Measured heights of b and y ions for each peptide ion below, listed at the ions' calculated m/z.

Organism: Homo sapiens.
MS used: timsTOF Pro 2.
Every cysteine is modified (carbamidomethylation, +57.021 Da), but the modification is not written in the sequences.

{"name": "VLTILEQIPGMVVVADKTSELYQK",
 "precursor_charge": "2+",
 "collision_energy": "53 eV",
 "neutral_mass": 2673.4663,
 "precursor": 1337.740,
 "peaks": [[427.292, 100, "b4"], [438.235, 17, "y3"], [551.319, 19, "y4"], [797.477, 37, "b7"], [910.561, 83, "b8"]]}

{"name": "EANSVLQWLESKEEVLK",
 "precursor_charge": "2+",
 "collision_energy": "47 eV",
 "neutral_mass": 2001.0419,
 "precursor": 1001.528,
 "peaks": [[260.197, 100, "y2"], [315.130, 45, "b3"], [402.162, 11, "b4"], [488.308, 34, "y4"], [501.230, 66, "b5"], [614.314, 11, "b6"], [617.350, 33, "y5"], [742.373, 13, "b7"], [745.445, 11, "y6"], [832.477, 29, "y7"], [928.452, 55, "b8"], [961.520, 11, "y8"], [1074.604, 53, "y9"], [1170.579, 24, "b10"], [1260.683, 72, "y10"], [1388.742, 47, "y11"], [1501.826, 72, "y12"], [1514.749, 11, "b13"], [1600.895, 38, "y13"], [1687.927, 11, "y14"]]}

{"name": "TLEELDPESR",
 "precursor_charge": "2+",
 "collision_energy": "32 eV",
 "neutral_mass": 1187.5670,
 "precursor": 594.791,
 "peaks": [[215.139, 49, "b2"], [262.151, 10, "y2"], [344.182, 19, "b3"], [473.224, 25, "b4"], [488.246, 100, "y4"], [603.273, 9, "y5"], [716.357, 12, "y6"], [845.400, 31, "y7"], [974.443, 22, "y8"], [1087.527, 20, "y9"]]}

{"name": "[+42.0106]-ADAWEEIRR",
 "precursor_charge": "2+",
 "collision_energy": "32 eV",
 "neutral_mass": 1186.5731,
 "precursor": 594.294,
 "peaks": [[229.082, 49, "b2"], [300.119, 93, "b3"], [331.220, 100, "y2"], [444.304, 66, "y3"], [486.198, 34, "b4"], [573.347, 43, "y4"], [702.389, 77, "y5"], [857.368, 66, "b7"], [888.469, 64, "y6"], [1013.469, 37, "b8"]]}

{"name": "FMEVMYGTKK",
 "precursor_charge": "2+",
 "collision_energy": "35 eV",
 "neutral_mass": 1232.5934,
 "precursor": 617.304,
 "peaks": [[275.208, 61, "y2"], [279.116, 53, "b2"], [376.255, 34, "y3"], [408.159, 67, "b3"], [433.277, 90, "y4"], [507.227, 80, "b4"], [596.340, 34, "y5"], [727.381, 16, "y6"], [826.449, 100, "y7"], [955.492, 73, "y8"], [1086.532, 28, "y9"]]}

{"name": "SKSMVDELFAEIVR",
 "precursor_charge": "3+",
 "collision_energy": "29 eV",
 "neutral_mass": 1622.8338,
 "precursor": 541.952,
 "peaks": [[216.134, 37, "b2"], [274.187, 72, "y2"], [387.271, 51, "y3"], [516.314, 42, "y4"], [533.275, 82, "b5"], [587.351, 66, "y5"], [648.302, 80, "b6"], [734.420, 100, "y6"], [777.345, 58, "b7"], [847.504, 16, "y7"], [890.429, 76, "b8"]]}